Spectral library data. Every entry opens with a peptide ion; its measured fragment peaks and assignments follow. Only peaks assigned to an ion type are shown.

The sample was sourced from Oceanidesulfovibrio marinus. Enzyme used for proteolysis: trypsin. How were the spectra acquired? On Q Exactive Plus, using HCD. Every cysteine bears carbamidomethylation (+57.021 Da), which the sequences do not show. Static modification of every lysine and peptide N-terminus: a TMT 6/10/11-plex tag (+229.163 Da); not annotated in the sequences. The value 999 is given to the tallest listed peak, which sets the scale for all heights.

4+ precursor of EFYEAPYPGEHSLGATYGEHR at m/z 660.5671
1. (102.055,308) (E immonium)
2. (110.071,175) (H immonium)
3. (120.081,65) (F immonium)
4. (136.076,727) (Y immonium)
5. (175.119,440) (y(1))
6. (230.170,207) (tag ion)
7. (242.150,63) (int. LGA)
8. (284.123,95) (int. PGE)
9. (312.177,207) (y(2))
10. (331.156,51) (y(5)^2+)
11. (359.212,100) (b(1))
12. (421.183,66) (int. PGEH)
13. (498.241,177) (y(4))
14. (504.239,82) (y(14)^3+)
15. (506.280,390) (b(2))
16. (614.297,114) (y(11)^2+)
17. (621.299,53) (int. PGEHSL)
18. (641.348,53) (a(3))
19. (669.343,393) (b(3))
20. (707.329,56) (y(13)^2+)
21. (746.850,157) (y(14)-18^2+)
22. (755.854,999) (y(14)^2+)
23. (762.353,67) (y(6))
24. (770.390,63) (a(4))
25. (798.386,756) (b(4))
26. (833.393,60) (y(7))
27. (837.387,102) (y(15)^2+)
28. (869.423,588) (b(5))
29. (885.912,154) (y(16)^2+)
30. (890.410,193) (y(8))
31. (1003.494,94) (y(9))
32. (1090.529,147) (y(10))
33. (1227.579,75) (y(11))
Probability correct: 99%

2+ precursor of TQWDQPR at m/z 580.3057
1. (101.071,33) (Q immonium)
2. (112.087,96) (R-17 immonium)
3. (157.108,35) (y(1)-18)
4. (158.092,119) (y(1)-17)
5. (159.092,29) (W immonium)
6. (175.119,442) (y(1))
7. (230.170,368) (tag ion)
8. (255.145,384) (y(2)-17)
9. (272.171,182) (y(2))
10. (302.114,22) (int. WD)
11. (303.223,48) (a(1))
12. (331.217,122) (b(1))
13. (382.219,141) (y(3)-18)
14. (383.202,97) (y(3)-17)
15. (400.230,999) (y(3))
16. (459.275,164) (b(2))
17. (515.257,31) (y(4))
18. (571.295,74) (prec-18^2+)
19. (571.798,107) (prec-17^2+)
20. (617.360,32) (a(3))
21. (645.354,68) (b(3))
22. (701.331,41) (y(5))
23. (760.382,794) (b(4))
24. (829.396,81) (y(6))
25. (860.446,49) (a(5))
26. (888.441,209) (b(5))
Probability correct: 99%

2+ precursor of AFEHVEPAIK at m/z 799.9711
1. (110.071,49) (H immonium)
2. (230.170,410) (tag ion)
3. (237.135,27) (int. HV)
4. (273.212,57) (a(1))
5. (301.207,256) (b(1))
6. (366.177,31) (int. EHV)
7. (376.275,558) (y(1))
8. (414.176,42) (int. FEH)
9. (420.281,44) (a(2))
10. (448.275,181) (b(2))
11. (471.747,19) (b(6)^2+)
12. (489.359,137) (y(2))
13. (511.813,41) (y(7)^2+)
14. (520.274,20) (b(7)^2+)
15. (549.325,87) (a(3))
16. (555.797,25) (b(8)^2+)
17. (560.396,33) (y(3))
18. (577.317,513) (b(3))
19. (649.866,40) (y(9)^2+)
20. (657.449,999) (y(4))
21. (686.381,65) (a(4))
22. (714.377,404) (b(4))
23. (768.482,94) (y(5)-18)
24. (786.493,376) (y(5))
25. (790.966,104) (prec-18^2+)
26. (813.445,357) (b(5))
27. (885.560,171) (y(6))
28. (914.495,22) (a(6))
29. (942.488,508) (b(6))
30. (1022.620,214) (y(7))
31. (1110.578,85) (b(8))
32. (1151.658,72) (y(8))
33. (1195.670,21) (a(9))
34. (1223.664,101) (b(9))
35. (1298.732,49) (y(9))
Probability correct: 99%

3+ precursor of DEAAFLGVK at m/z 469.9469
1. (102.055,39) (E immonium)
2. (120.081,999) (F immonium)
3. (230.170,335) (tag ion)
4. (345.197,59) (b(1))
5. (376.275,904) (y(1))
6. (474.239,66) (b(2))
7. (475.342,217) (y(2))
8. (517.280,21) (a(3))
9. (532.317,23) (y(8)^2+)
10. (532.365,959) (y(3))
11. (545.275,169) (b(3))
12. (588.315,69) (a(4))
13. (616.313,744) (b(4))
14. (645.448,104) (y(4))
15. (735.385,105) (a(5))
16. (763.381,547) (b(5))
17. (933.486,55) (b(7))
Probability correct: 99%

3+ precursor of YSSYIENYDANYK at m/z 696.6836
1. (102.055,164) (E immonium)
2. (136.076,999) (Y immonium)
3. (159.076,36) (int. DA-28)
4. (186.087,46) (int. AN)
5. (187.071,43) (int. DA)
6. (215.139,24) (int. IE-28)
7. (216.098,24) (int. EN-28)
8. (226.082,150) (int. EN-18)
9. (230.170,300) (tag ion)
10. (233.092,50) (int. SY-18)
11. (243.133,67) (int. IE)
12. (244.092,127) (int. EN)
13. (250.118,140) (int. NY-28)
14. (251.103,29) (int. SY)
15. (278.113,108) (int. NY)
16. (279.097,108) (int. YD)
17. (301.115,23) (int. DAN)
18. (350.134,35) (int. YDA)
19. (357.177,43) (int. IEN)
20. (376.275,794) (y(1))
21. (393.140,63) (int. NYD)
22. (393.232,61) (b(1))
23. (464.179,21) (int. NYDA)
24. (480.265,51) (b(2))
25. (522.185,21) (int. ENYD)
26. (539.297,22) (a(3))
27. (539.338,524) (y(2))
28. (549.288,59) (b(3)-18)
29. (567.297,214) (b(3))
30. (636.355,130) (y(3)-17)
31. (653.381,436) (y(3))
32. (702.365,112) (a(4))
33. (707.393,94) (y(4)-17)
34. (712.349,91) (b(4)-18)
35. (724.418,328) (y(4))
36. (730.360,840) (b(4))
37. (815.450,69) (a(5))
38. (822.419,89) (y(5)-17)
39. (839.445,321) (y(5))
40. (843.444,507) (b(5))
41. (944.488,37) (a(6))
42. (972.487,374) (b(6))
43. (1002.510,55) (y(6))
44. (1086.530,235) (b(7))
Probability correct: 99%

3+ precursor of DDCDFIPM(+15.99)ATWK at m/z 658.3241
1. (120.081,732) (F immonium)
2. (159.092,211) (W immonium)
3. (217.100,42) (int. PM(+15.99)-28)
4. (219.080,57) (int. M(+15.99)A)
5. (230.170,325) (tag ion)
6. (245.095,642) (int. PM(+15.99))
7. (288.137,31) (int. TW)
8. (316.132,233) (int. PM(+15.99)A)
9. (345.198,37) (b(1))
10. (376.275,761) (y(1))
11. (417.180,95) (int. PM(+15.99)AT)
12. (441.241,42) (y(5)^2+)
13. (457.768,287) (y(6)-64^2+)
14. (460.223,116) (b(2))
15. (480.763,148) (y(6)-18^2+)
16. (489.767,682) (y(6)^2+)
17. (562.354,518) (y(2))
18. (620.253,47) (b(3))
19. (645.393,31) (y(3)-18)
20. (663.402,335) (y(3))
21. (716.432,49) (y(4)-18)
22. (734.439,437) (y(4))
23. (735.281,999) (b(4))
24. (817.477,92) (y(5)-64)
25. (854.355,171) (a(5))
26. (881.477,52) (y(5))
27. (882.350,985) (b(5))
28. (914.529,325) (y(6)-64)
29. (967.438,178) (a(6))
30. (978.528,175) (y(6))
31. (995.433,445) (b(6))
Probability correct: 99%